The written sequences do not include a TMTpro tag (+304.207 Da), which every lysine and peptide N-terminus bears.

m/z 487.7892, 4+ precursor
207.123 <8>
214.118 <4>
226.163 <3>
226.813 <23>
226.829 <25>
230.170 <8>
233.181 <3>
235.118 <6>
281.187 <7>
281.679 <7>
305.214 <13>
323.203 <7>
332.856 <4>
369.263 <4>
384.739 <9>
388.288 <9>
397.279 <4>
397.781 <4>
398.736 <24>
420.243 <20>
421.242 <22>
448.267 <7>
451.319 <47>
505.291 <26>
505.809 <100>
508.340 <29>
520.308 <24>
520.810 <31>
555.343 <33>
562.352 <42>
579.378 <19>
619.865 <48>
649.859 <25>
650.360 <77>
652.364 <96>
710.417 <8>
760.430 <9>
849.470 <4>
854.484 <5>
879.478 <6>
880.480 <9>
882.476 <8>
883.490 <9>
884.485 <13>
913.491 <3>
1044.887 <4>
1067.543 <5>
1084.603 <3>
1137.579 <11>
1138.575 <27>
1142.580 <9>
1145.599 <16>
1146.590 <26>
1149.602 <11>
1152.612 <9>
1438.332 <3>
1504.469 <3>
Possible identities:
1. KSADVEMQK 99%
Calculated mass: 1947.1281 Da; Share of listed intensity explained: 32%; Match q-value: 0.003; Species: Bdellovibrio bacteriovorus; Order not fixed by the main ion series: S2-D4
Interpreted peaks: 505.809 = b4²⁺, 619.865 = b6²⁺, 451.319 = y1, 562.352 = y2-NH3, 555.343 = b5²⁺, 579.378 = y2, 305.214 = whole tag, 710.417 = y3, 281.679 = y2-NH3²⁺, 369.263 = b1²⁺, 226.163 = y1²⁺

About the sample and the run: Biological source: Bdellovibrio bacteriovorus HD100. Recorded for this sample: strain: HD100 and K-12 MG1655; material: cell pellet; genotype: wild type; medium: Ca/HEPES buffer. Enzymatic digestion was performed using trypsin. Spectra were acquired on Orbitrap Fusion Lumos.